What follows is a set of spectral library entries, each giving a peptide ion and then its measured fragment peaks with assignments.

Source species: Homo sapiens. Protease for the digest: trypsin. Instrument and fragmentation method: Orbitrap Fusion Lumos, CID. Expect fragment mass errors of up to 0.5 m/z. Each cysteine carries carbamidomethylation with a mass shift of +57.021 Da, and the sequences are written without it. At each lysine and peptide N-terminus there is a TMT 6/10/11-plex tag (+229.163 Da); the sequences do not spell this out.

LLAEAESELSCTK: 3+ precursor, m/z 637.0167
376.3 (0.289) <y1>
377.3 (0.075) <y1 isotope>
429.0 (0.048) <b6²⁺>
432.3 (0.084)
463.5 (0.052) <b7-H2O²⁺>
472.5 (0.050) <b7²⁺>
477.4 (0.189) <y2>
478.4 (0.061) <y2 isotope>
491.4 (0.056)
513.6 (0.163)
527.8 (0.170) <y7²⁺ or b8-H2O²⁺>
528.5 (0.152)
537.0 (0.140) <b8²⁺>
545.2 (0.054)
571.3 (0.076)
593.2 (0.184) <b9²⁺>
593.9 (0.339)
595.2 (0.050)
601.0 (1.000)
602.1 (0.056)
617.3 (0.050)
619.3 (0.121) <y3-H2O>
621.5 (0.375)
622.5 (0.109)
625.4 (0.332)
628.5 (0.151)
662.9 (0.042)
707.6 (0.070)
708.4 (0.098)
722.3 (0.223)
724.4 (0.176) <y4>
725.4 (0.083) <y4 isotope>
739.7 (0.043)
768.0 (0.090)
856.6 (0.054) <b6>
857.6 (0.044)
884.6 (0.053)
885.6 (0.067)
1072.6 (0.055) <b8>
1073.6 (0.098)
Chance of being right: 0.99